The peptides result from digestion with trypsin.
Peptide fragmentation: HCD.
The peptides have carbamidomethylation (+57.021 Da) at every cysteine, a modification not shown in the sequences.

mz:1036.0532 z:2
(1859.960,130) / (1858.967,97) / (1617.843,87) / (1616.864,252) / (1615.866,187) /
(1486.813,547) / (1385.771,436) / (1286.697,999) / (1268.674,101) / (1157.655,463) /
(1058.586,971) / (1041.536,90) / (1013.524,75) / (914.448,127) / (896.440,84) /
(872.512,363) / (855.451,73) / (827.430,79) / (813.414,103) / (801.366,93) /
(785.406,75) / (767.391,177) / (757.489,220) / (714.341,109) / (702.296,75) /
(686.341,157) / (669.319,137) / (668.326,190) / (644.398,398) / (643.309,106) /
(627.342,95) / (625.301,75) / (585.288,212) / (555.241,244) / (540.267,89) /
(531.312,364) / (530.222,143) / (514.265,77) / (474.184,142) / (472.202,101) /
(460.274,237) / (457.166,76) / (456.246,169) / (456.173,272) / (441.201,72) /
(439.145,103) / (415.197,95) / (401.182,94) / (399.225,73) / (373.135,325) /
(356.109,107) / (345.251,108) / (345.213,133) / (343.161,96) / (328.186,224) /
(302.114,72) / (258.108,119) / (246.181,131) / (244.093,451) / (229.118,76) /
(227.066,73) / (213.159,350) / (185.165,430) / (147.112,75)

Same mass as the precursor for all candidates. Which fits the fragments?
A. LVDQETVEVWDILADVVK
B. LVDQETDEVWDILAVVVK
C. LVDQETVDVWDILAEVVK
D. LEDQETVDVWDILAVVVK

Answer: A (LVDQETVEVWDILADVVK).

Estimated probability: 0.99
Fragment annotation: 147.112 (y1), 185.165 (a2), 213.159 (b2), 229.118 (int VE), 244.093 (int DQ), 246.181 (y2), 258.108 (int QE), 302.114 (int WD), 328.186 (b3), 343.161 (int VDQ), 345.251 (y3), 373.135 (int DQE), 399.225 (int LADV), 401.182 (int VWD), 415.197 (int EVW), 456.246 (b4), 460.274 (y4), 472.202 (int VDQE), 474.184 (int DQET), 514.265 (int VEVW), 530.222 (int EVWD), 531.312 (y5), 585.288 (b5), 644.398 (y6), 668.326 (b6-H2O), 669.319 (b6-NH3), 686.341 (b6), 757.489 (y7), 767.391 (b7-H2O), 785.406 (b7), 872.512 (y8), 896.440 (b8-H2O), 914.448 (b8), 1013.524 (b9), 1058.586 (y9), 1157.655 (y10), 1268.674 (y11-H2O), 1286.697 (y11), 1385.771 (y12), 1486.813 (y13), 1615.866 (y14), 1616.864 (y14 iso1), 1858.967 (y16), 1859.960 (y16 iso1)